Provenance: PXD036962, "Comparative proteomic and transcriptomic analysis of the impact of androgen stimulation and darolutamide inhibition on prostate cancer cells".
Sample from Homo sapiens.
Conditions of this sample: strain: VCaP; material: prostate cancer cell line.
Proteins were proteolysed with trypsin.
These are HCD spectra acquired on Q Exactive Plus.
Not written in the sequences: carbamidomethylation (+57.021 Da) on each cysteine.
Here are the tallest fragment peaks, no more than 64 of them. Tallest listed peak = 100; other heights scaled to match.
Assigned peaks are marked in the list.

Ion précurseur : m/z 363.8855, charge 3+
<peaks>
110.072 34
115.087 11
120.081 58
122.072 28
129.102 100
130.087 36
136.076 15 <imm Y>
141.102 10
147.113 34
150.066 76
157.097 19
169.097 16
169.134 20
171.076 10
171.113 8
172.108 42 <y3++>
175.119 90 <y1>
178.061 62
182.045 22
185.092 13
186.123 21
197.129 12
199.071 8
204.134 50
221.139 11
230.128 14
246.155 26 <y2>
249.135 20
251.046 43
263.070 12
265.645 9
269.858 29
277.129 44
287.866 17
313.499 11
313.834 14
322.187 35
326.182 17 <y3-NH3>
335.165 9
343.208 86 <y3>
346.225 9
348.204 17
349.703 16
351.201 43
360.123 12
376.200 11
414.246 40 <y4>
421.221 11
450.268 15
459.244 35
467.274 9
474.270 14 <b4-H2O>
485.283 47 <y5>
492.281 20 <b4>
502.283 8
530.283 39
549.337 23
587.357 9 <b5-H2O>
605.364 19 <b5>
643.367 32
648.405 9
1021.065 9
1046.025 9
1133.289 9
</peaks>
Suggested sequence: KLYSIAAPAR
Confidence: 99%
PTMs: none; Monoisotopic mass: 1088.6342 Da; Intensity explained: 26%; Cleavages seen: 6 of 9; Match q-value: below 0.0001; Organism: Homo sapiens; Observed mass: 1088.635 Da